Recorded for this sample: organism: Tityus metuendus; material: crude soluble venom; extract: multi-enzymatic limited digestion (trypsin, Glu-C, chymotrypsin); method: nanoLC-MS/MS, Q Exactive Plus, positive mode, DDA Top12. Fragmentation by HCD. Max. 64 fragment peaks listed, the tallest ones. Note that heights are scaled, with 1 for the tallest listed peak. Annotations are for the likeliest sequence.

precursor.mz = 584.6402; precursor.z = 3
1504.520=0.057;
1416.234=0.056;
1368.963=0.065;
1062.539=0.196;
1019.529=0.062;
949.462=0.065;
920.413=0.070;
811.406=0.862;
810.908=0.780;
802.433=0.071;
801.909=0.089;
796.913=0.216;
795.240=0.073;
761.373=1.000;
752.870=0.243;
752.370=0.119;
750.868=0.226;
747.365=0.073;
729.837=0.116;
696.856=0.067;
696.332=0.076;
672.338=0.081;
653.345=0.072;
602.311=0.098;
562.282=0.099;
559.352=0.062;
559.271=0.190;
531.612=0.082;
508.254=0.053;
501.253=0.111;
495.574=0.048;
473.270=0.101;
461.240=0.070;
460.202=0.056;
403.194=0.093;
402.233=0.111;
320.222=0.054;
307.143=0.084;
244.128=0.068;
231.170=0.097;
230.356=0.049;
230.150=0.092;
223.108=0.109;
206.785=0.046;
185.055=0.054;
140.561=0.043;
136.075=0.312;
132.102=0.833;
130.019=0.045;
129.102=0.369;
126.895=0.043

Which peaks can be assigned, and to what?
132.102 y1 +L; 231.170 y2 +V; 562.282 y5 +DSE; 402.233 y7^2 +IK; 230.150 b2 +TK; 473.270 b4 +KD; 602.311 b5 +E; 949.462 b8 +PSY; 1062.539 b9 +I; 653.345 b11^2 +KD; 696.856 b12^2 +S; 761.373 b13^2 +E; 810.908 b14^2 +V; 752.370 b13-H2O^2; 752.870 b13-NH3^2; 801.909 b14-H2O^2; 244.128 internal KD; 460.202 internal KDSE; 461.240 internal PSYI; 136.075 Y immonium; 811.406 b14^2+i

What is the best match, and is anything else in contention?
TKKDEPSYIKDSEVL, 99%

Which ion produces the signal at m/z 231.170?
The signal at m/z 231.170 is annotated y2: the last 2 residues (VL), charge 1+.

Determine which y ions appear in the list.
y1, y2, y5 and y7.

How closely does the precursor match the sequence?
Calculated m/z 584.6402 implies an error of -0.1 ppm.